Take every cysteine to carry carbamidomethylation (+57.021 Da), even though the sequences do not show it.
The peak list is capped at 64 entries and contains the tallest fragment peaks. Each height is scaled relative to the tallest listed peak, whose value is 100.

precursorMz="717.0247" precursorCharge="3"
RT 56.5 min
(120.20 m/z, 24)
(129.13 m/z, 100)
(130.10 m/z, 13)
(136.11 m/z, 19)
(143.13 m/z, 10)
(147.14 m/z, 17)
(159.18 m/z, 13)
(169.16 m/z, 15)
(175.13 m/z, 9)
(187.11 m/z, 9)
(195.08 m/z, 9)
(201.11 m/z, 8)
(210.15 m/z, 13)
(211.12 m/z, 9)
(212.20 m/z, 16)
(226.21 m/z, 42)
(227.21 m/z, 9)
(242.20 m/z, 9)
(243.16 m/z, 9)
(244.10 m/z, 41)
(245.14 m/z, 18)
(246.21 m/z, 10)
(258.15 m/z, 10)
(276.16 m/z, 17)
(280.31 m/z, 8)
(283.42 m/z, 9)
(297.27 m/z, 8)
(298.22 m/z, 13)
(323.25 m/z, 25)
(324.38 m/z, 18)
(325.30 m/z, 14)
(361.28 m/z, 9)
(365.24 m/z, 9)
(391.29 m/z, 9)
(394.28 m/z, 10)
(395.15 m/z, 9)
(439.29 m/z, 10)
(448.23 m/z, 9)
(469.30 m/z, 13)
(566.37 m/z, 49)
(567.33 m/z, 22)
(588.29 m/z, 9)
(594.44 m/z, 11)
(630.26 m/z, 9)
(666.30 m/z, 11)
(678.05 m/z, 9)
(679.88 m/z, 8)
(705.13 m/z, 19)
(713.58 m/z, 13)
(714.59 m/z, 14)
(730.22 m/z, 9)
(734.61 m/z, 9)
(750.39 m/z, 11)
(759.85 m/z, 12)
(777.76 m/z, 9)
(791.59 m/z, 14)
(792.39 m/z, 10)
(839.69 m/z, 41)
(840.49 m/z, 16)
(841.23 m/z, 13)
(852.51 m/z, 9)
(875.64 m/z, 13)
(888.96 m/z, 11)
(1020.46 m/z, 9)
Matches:
* FKSGFPQVSM[+15.9949]FFTHTFPK, confident, 99%
Mods: oxidation on M10
Molecular formula: C104H145N23O25S
Calculated monoisotopic mass: 2148.0503 Da
Error: +0.9 ppm
Protein match: Histidine-rich glycoprotein (HRG, P04196)
Position in protein: 508-525
Matched peaks: 129.13: y1-H2O, 226.21: y2-H2O, 244.10: y2, 276.16: b2, 147.14: y1, 258.15: b2-H2O, 391.29: y3, 730.22: y6

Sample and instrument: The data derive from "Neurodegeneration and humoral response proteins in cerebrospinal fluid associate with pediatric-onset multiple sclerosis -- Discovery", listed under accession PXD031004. The origin of the sample is Homo sapiens. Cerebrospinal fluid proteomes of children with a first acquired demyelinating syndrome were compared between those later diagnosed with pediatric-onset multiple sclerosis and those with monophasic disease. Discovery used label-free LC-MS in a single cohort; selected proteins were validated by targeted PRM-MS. Sample conditions: material: cerebrospinal fluid; time: first demyelinating attack. Cleaved with trypsin. These spectra were measured on Orbitrap Fusion. Fragments were measured at unit resolution, so match them within 0.5 m/z.